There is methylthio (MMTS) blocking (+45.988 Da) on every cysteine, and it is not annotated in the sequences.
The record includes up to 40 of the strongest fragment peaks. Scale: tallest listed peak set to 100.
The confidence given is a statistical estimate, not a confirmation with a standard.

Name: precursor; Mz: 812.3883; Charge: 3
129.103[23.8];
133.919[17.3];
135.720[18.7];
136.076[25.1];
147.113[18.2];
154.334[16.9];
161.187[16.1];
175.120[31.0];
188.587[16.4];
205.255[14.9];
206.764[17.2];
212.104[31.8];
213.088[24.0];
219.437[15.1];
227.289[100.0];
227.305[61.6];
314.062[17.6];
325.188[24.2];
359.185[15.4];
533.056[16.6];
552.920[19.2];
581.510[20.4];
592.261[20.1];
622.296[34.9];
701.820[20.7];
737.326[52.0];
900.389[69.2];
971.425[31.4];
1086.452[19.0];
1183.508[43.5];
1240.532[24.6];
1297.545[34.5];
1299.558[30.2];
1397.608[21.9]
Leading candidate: GSDPNLLTGAIVGGPDAYDNFADR
Confidence in the match: 90%
Molecular formula: C105H159N29O38 | Monoisotopic mass: 2434.1401 Da | Explained intensity: 46% | Order not fixed by the main ion series: G1-V12, N20-D23
Annotation: imm Y (136.076), y1 (175.120), internal-GGP (212.104), internal-PNL (325.188), y10++ (592.261), y5 (622.296), y6 (737.326), y7 (900.389), y8 (971.425), y9 (1086.452), y10 (1183.508), y11 (1240.532), y12 (1297.545)

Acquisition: The sample material stems from Arabidopsis thaliana. Sample details: strain: Col-0; material: seedlings, 7-day-old; extract: streptavidin pull-down of biotinylated proteins, on-bead trypsin digest. Protease used: trypsin. The fragmentation method was HCD, and the measurements were made on Orbitrap Exploris 480.